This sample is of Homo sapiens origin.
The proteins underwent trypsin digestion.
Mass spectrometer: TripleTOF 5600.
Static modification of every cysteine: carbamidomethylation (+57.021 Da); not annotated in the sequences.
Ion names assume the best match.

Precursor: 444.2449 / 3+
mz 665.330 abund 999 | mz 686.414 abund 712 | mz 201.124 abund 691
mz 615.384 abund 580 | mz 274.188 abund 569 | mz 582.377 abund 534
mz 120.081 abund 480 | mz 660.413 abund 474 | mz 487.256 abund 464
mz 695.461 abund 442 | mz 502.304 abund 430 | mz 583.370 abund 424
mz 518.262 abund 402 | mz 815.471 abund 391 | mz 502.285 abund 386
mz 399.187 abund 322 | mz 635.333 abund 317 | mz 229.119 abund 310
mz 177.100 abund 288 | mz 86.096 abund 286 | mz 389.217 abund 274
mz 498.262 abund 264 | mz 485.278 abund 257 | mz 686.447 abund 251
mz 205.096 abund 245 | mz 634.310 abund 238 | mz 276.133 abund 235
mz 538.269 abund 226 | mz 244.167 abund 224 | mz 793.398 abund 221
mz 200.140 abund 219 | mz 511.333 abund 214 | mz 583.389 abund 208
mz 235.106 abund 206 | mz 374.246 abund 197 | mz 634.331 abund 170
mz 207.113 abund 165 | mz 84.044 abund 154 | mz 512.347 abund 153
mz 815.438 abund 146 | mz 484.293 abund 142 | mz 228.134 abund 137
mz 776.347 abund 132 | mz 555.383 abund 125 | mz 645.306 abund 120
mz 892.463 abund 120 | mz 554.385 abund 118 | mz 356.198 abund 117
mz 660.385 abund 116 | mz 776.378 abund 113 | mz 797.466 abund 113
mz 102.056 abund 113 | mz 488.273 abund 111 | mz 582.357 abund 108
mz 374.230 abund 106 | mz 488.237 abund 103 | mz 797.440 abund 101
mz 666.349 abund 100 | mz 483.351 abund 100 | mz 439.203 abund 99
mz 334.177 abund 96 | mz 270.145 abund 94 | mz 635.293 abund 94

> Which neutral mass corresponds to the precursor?
A neutral mass of 1329.713 Da follows from (m/z − 1.00728) × 3.

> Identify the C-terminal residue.
Residue: lysine (K).

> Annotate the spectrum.
y6 (686.414), a2 (201.124), y5 (615.384), y4 (502.304), y7 (815.471), b4-H2O (399.187), b2 (229.119), immonium L/I (86.096), b5-H2O (498.262), y4-NH3 (485.278), y3 (374.246), immonium E-H2O (84.044), y4-H2O (484.293), b6 (645.306), immonium E (102.056), y7-H2O (797.440)

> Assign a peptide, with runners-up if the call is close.
DLSTVEALQNLK
Estimated probability: 0.99
Next best: none found

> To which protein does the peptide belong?
Acidic leucine-rich nuclear phosphoprotein 32 family member E (ANP32E, Q9BTT0), residues 102 to 113.

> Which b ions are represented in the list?
b2 and b6.